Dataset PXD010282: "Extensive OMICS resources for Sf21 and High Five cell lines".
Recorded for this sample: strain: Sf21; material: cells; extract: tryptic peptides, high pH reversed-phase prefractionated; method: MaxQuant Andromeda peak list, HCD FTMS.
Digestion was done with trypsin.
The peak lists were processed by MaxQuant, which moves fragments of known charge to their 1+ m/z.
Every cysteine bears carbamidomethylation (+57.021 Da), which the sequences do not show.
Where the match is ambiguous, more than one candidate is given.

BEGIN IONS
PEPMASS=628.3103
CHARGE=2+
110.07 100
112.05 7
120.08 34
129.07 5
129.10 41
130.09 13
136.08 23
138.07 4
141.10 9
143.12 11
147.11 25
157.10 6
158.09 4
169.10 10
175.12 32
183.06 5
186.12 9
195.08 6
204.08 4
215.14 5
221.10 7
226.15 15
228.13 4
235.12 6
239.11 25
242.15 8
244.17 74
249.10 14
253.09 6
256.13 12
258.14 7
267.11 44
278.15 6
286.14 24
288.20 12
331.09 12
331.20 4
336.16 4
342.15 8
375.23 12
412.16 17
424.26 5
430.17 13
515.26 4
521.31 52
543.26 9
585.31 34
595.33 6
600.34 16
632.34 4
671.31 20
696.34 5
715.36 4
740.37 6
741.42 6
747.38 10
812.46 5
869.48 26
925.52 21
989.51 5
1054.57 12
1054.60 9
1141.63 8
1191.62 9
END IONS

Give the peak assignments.
Imm-H = 110.07 | y(2) = 244.17 | y(5)-CH4SO = 521.31 | b(2) = 267.11 | y(1)-H2O = 129.10 | y(5) = 585.31 | y(1) = 147.11 | a(2) = 239.11 | Imm-Y = 136.08 | y(8)-CH4SO = 925.52 | b(5) = 671.31 | b(3)-H2O = 412.16 | y(2)-H2O = 226.15 | b(2)-H2O = 249.10 | y(1)-NH3 = 130.09 | b(3) = 430.17 | b(4) = 543.26 | int. LQ = 242.15 | int. PPM[+15.9949] = 342.15 | y(6)-NH3 = 696.34 | y(4)-CH4SO = 424.26 | y(8) = 989.51 | b(5)^2 = 336.16 | a(4) = 515.26

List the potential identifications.
- HEYLQPPM[+15.9949]PK	99%